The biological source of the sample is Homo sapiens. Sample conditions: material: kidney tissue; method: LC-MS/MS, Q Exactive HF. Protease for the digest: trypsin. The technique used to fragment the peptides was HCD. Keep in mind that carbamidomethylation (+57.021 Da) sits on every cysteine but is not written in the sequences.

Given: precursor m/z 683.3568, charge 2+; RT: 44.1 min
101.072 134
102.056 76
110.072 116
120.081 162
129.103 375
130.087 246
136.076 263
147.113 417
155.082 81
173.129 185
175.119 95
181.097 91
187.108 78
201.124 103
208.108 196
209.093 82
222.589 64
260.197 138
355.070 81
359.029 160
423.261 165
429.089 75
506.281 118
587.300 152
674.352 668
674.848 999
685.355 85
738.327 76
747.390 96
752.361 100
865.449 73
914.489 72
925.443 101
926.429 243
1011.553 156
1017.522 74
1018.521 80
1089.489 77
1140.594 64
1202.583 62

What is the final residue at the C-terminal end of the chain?
Lysine, symbol K.

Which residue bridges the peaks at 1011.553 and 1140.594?
Measured gap 129.041 versus residue mass 129.043: a match to glutamate (E).

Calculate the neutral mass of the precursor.
1364.699 Da, from (m/z − 1.00728) × 2.

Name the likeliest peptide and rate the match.
1. QPEPTKFDYLK (99%)

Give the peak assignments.
101.072: a1
102.056: immonium E
120.081: immonium F
129.103: y1-H2O
130.087: y1-NH3
136.076: immonium Y
147.113: y1
208.108: b2-H2O
209.093: b2-NH3
260.197: y2
423.261: y3
506.281: y8(2+)
674.352: p-H2O(2+)
674.848: p-NH3(2+)
685.355: y5
752.361: PTKFDY internal
925.443: b8-H2O
926.429: b8-NH3
1011.553: y8
1089.489: b9-NH3
1140.594: y9
1202.583: b10-NH3

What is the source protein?
Arginine-hydroxylase NDUFAF5, mitochondrial (NDUFAF5, Q5TEU4), residues 62 to 72.

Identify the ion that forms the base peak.
The ion p-NH3(2+) accounts for m/z 674.848: the whole peptide after loss of ammonia.